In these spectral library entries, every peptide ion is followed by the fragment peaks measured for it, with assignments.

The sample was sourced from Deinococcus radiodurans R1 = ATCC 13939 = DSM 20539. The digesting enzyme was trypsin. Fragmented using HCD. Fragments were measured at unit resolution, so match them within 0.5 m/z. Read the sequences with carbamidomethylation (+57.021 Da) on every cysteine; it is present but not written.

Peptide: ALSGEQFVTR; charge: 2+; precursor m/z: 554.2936
110.1; 4
115.1; 5
131.1; 4
141.1; 6
143.1; 6
156.1; 5
157.1; 50 a2 or y1-H2O
175.2; 18 y1
180.2; 7
183.3; 4
185.2; 37 b2
187.2; 5
200.2; 5
201.2; 6
235.2; 5
244.1; 6
255.2; 4
256.3; 4
261.2; 8
272.2; 12 b3
276.2; 9 y2
277.1; 8
283.1; 5
288.3; 6
290.3; 6
297.3; 6
327.3; 5
353.3; 6
355.7; 7
375.5; 7 y3
394.3; 5
398.2; 5
402.1; 4
473.9; 5
487.3; 11
490.4; 5
493.6; 5
502.7; 5
513.5; 6
522.4; 17 y4
523.5; 6 y4 13C
536.3; 13
545.4; 7
573.4; 6
586.4; 6 b6
590.4; 5
601.5; 6
621.9; 5
650.4; 18 y5
651.5; 7 y5 13C
700.6; 4
701.6; 4
718.6; 5
744.4; 5
750.3; 5
779.6; 10 y6
819.5; 5 y7-NH3
836.7; 17 y7
847.6; 11
895.6; 18
905.6; 5
906.7; 8
923.7; 100 y8
924.6; 20 y8 13C
How sure: 0.99

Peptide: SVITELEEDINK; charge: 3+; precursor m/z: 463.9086
123.1; 19
125.1; 13
127.1; 6
129.1; 7
135.2; 5
136.0; 5
137.1; 7
139.2; 9
141.2; 11
147.1; 5 y1
149.2; 5
155.0; 7
159.1; 21 a2
165.2; 6
169.1; 18 b2-H2O
171.1; 6
179.2; 5
181.2; 8
183.2; 7
187.2; 10 b2
193.2; 5
197.1; 9
201.1; 7
213.2; 7
219.2; 7
225.2; 8
227.2; 7
231.2; 7
243.1; 7
244.2; 6
245.1; 6
251.0; 5
253.1; 7
255.2; 5
261.1; 20 y2
275.0; 5
285.2; 8
291.2; 7
293.2; 7
300.2; 8 b3
301.3; 5
311.6; 5
315.2; 25
344.2; 5
347.3; 5
356.4; 5
363.2; 6
365.4; 7
374.2; 6
375.3; 11
383.4; 8 b4-H2O
393.3; 8
407.8; 17
411.3; 18
418.3; 100
419.2; 5
428.2; 5
429.2; 12
431.2; 8 y7 2+
446.4; 31
447.3; 9
512.2; 7
618.4; 5 y5
747.5; 6
How sure: 0.99

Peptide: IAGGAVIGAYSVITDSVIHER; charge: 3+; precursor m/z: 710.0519
157.2; 25 a2 or y1-H2O
174.3; 41
175.2; 27
185.2; 29 b2
199.2; 34
227.3; 39
229.2; 72
242.2; 29 b3
257.3; 61
265.3; 33
286.2; 66
295.0; 27
350.3; 24
351.1; 33
356.3; 32
369.5; 26
370.3; 42 b5
377.1; 25
382.4; 34
391.8; 37
393.6; 57
427.3; 29
440.2; 38
441.3; 51 y3
460.3; 42
469.4; 47 b6
470.1; 41
475.8; 46
476.6; 26
503.8; 39
507.8; 25
523.7; 40
527.9; 29
538.2; 27
563.3; 25
574.4; 29
576.3; 29 y10-H2O 2+ or y10-NH3 2+
588.6; 33
615.3; 24
628.4; 34 y11 2+
637.5; 24 b14 2+
646.2; 38
691.6; 26
692.4; 100
693.6; 24
705.7; 27
714.3; 25
753.7; 29
755.5; 30
781.5; 42
783.3; 57
846.1; 44
855.6; 81 y7
857.5; 25
865.7; 25
880.7; 30
902.8; 34
921.1; 51
956.6; 82 y8
1008.2; 32 y20 2+
1069.9; 41 y9
1255.9; 64 y11
1547.3; 51
1660.2; 31 y15
How sure: 0.99

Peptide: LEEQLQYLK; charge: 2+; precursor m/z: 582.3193
120.1; 19
129.2; 47 y1-H2O
130.2; 19
136.1; 30 Y immonium
140.8; 20
147.1; 42 y1
175.2; 44
187.0; 17
199.2; 17
201.2; 21
210.1; 23
215.2; 100 a2
229.3; 22
236.2; 17
240.1; 17
242.1; 21
243.2; 52 b2
260.2; 29 y2
263.2; 21
272.2; 18
299.2; 24
302.0; 17
307.2; 25
308.2; 19
319.2; 21
320.2; 38
341.2; 19
344.2; 18 a3
345.0; 20
348.1; 17
354.7; 24
368.1; 18
378.3; 23
408.3; 30
409.4; 21
412.6; 22
423.3; 30 y3
436.4; 43
437.2; 26
440.7; 32
442.1; 20
455.3; 19
520.2; 21
551.4; 44 y4
554.3; 17
564.5; 49
573.4; 19 parent-H2O 2+
574.5; 17
593.4; 22
609.5; 70
610.5; 70
611.4; 32
647.5; 31
657.4; 25
664.6; 38 y5
689.7; 29
708.8; 29
773.7; 17
791.5; 23
903.7; 20
904.6; 17
920.3; 17
921.7; 85 y7
1050.8; 39 y8
How sure: 0.99

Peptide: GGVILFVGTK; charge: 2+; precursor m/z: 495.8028
102.0; 7
110.2; 17
129.2; 10 y1-H2O
130.1; 5
145.1; 13
147.0; 7 y1
157.2; 10
169.1; 12
173.1; 20
175.1; 11
185.3; 26
186.2; 6
199.3; 17
201.2; 9
213.2; 19
214.2; 54 b3
215.3; 7
227.3; 24
233.2; 7
242.3; 7
248.2; 5 y2
261.2; 15
272.5; 5
273.3; 8
282.4; 5
287.2; 6 y3-H2O
288.2; 5
299.3; 22 a4
304.2; 6
305.3; 29 y3
316.9; 9
326.3; 8
327.4; 25 b4
348.3; 5
360.2; 5
367.3; 6
374.4; 9
386.1; 6
389.3; 6 y7 2+
402.2; 5
404.3; 28 y4
405.3; 13
417.3; 5
450.2; 5
451.4; 9
460.4; 5
477.4; 18
478.4; 12
489.4; 6
551.4; 68 y5
552.4; 6 y5 13C
590.1; 5
646.5; 5 y6-H2O
657.6; 6
664.6; 100 y6
665.4; 15 y6 13C
680.6; 14
687.2; 11
693.2; 6
722.6; 6
777.7; 57 y7
778.6; 14 y7 13C
779.6; 11
835.7; 6
How sure: 0.99

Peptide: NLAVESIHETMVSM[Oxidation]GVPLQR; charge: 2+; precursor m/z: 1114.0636
175.1; 37 y1
228.2; 87 b2
244.2; 38
245.1; 55
249.1; 25
299.1; 32
303.2; 32 y2
398.3; 59 b4
416.1; 24
452.5; 25
460.3; 27
513.4; 76 y4
540.4; 28
556.1; 31
596.3; 27 b6-H2O
600.4; 42
608.0; 34
614.4; 35 b6
635.4; 23
646.7; 22
652.3; 31
653.8; 41
664.4; 61
669.6; 37 y6
670.4; 42
687.5; 28
710.3; 33
719.5; 47
744.4; 25
794.6; 31
799.6; 27 y7-NH3
807.6; 24 y14 2+
818.6; 23
839.6; 45
851.5; 25
865.1; 28
903.7; 50 y8
904.8; 44
965.7; 27 a9
994.7; 39
1002.9; 37 y9
1012.6; 23
1052.6; 39
1069.7; 22
1073.5; 57
1082.5; 65
1083.1; 61
1105.3; 44 parent-H2O 2+
1117.2; 43
1121.7; 26
1128.8; 33
1135.8; 36
1281.6; 32
1324.9; 65 b12
1364.2; 50
1374.0; 22
1437.0; 100
1437.9; 33
1501.0; 52 y13
1502.2; 32 y13 13C
1607.1; 25
1637.2; 32
1687.2; 28
1700.4; 34
How sure: 0.95